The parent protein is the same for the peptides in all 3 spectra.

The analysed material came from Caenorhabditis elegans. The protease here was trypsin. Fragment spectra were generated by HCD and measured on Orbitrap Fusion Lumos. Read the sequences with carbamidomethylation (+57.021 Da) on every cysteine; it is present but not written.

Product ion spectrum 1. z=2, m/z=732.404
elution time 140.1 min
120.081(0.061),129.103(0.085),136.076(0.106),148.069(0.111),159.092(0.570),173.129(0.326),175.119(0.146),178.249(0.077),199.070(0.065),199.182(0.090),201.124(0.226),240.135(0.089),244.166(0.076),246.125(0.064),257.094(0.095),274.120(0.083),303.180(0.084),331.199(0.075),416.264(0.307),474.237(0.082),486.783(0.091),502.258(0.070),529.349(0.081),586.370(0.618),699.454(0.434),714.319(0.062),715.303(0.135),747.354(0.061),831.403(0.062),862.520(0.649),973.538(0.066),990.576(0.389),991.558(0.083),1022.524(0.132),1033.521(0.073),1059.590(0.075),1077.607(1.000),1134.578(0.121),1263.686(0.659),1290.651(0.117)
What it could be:
- TVWSQYLGILQR: 99%
Peaks accounted for: 1077.607: y9, 1263.686: y10, 862.520: y7, 586.370: y5, 159.092: imm W, 699.454: y6, 990.576: y8, 173.129: a2, 416.264: y3, 201.124: b2, 175.119: y1, 136.076: imm Y, 303.180: y2, 274.120: int. WS, 474.237: b4, 529.349: y4, 1059.590: y9-H2O, 973.538: y8-NH3, 246.125: int. WS-CO, 747.354: b6-H2O

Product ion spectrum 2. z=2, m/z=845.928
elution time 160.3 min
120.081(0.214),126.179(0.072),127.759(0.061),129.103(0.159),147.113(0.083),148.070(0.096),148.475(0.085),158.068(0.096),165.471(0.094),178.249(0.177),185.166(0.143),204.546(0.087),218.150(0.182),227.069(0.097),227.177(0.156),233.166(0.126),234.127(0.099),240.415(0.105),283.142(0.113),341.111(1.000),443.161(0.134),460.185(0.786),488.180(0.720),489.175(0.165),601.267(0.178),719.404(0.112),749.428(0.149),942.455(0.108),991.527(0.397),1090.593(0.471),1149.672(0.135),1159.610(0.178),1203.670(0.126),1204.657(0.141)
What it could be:
- [-17.0265]-QDNFIVNQMSSIIAK: 99%
Peaks accounted for: 341.111: b3, 460.185: a4, 488.180: b4, 1090.593: y10, 991.527: y9, 120.081: imm F, 218.150: y2, 601.267: b5, 129.103: y1-H2O, 227.177: int. II, 749.428: y7, 1203.670: y11, 227.069: b2, 147.113: y1

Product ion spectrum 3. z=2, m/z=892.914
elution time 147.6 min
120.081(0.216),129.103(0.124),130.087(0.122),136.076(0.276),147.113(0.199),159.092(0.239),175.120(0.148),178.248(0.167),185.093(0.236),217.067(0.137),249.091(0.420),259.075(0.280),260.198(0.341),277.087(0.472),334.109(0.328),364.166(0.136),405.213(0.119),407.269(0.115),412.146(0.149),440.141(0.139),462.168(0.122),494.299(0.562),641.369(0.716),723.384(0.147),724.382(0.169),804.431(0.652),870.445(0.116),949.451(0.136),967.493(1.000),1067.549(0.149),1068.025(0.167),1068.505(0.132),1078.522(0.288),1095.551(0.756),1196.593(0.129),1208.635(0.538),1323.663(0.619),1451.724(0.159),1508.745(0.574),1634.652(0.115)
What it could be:
- M[+15.9949]EGQDLQYYFSFLK: 99%
Peaks accounted for: 967.493: y7, 1095.551: y8, 641.369: y5, 804.431: y6, 1323.663: y10, 1508.745: y12, 494.299: y4, 1208.635: y9, 277.087: b2, 249.091: a2, 260.198: y2, 334.109: b3, 1078.522: y8-NH3, 259.075: b2-H2O, 136.076: imm Y, 120.081: imm F, 147.113: y1, 1451.724: y11, 129.103: y1-H2O, 130.087: y1-NH3, 462.168: b4, 405.213: int. LQY, 407.269: y3

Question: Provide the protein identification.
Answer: Probable V-type proton ATPase subunit H 2 (vha-15, Q22494).

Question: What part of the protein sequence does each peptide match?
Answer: TVWSQYLGILQR (125-136), QDNFIVNQMSSIIAK (137-151), MEGQDLQYYFSFLK (160-173).

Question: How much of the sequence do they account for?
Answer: They account for 41 of the protein's 470 residues (9%).